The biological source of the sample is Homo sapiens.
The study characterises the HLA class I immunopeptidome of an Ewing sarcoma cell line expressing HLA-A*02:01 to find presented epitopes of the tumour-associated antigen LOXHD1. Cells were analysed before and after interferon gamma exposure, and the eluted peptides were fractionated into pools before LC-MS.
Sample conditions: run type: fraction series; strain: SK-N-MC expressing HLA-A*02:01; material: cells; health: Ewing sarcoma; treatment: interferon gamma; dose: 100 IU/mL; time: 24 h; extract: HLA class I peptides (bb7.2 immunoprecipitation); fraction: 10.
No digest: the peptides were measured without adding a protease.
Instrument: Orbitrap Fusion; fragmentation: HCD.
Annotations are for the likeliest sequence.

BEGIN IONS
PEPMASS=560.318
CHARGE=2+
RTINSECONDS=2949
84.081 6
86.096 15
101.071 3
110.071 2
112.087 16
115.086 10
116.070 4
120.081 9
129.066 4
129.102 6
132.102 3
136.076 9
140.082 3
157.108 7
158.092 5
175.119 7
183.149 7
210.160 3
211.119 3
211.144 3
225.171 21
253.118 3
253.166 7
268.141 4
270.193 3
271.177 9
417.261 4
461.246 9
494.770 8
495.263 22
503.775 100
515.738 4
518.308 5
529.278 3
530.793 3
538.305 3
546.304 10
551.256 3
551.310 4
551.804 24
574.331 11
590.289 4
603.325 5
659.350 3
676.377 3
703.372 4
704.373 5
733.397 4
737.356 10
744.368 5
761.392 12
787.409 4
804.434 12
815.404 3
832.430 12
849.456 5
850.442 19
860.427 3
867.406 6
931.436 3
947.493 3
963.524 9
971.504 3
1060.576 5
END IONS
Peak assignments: 132.102: y(1)+ +L, 574.331: y(6)+, 703.372: y(7)+ +E, 850.442: y(8)+ +F, 963.524: y(9)+ +L, 270.193: b(2)+ +RL, 417.261: b(3)+ +F, 546.304: b(4)+ +E, 603.325: b(5)+ +G, 704.373: b(6)+ +T, 761.392: b(7)+ +G, 832.430: b(8)+ +A, 494.770: b(9)++ +R, 271.177: y(2)-NH3+, 253.166: b(2)-NH3+, 529.278: b(4)-NH3+, 744.368: b(7)-NH3+, 815.404: b(8)-NH3+, 971.504: b(9)-NH3+, 518.308: a(4)+, 676.377: a(6)+, 733.397: a(7)+, 804.434: a(8)+, 551.310: precursor-H2O++, 551.804: precursor-NH3++, 86.096: immonium L/I, 112.087: immonium R-NH3, 120.081: immonium F
Candidates, best first: {"RLFEGTGARL": "99%"}
PTMs: none
Formula: C49H82N16O14
Monoisotopic mass: 1118.6196 Da
Share of listed intensity explained: 43%
Bond coverage: 9 of 9
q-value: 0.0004
Protein's organism: Homo sapiens
Measured neutral mass: 1118.621 Da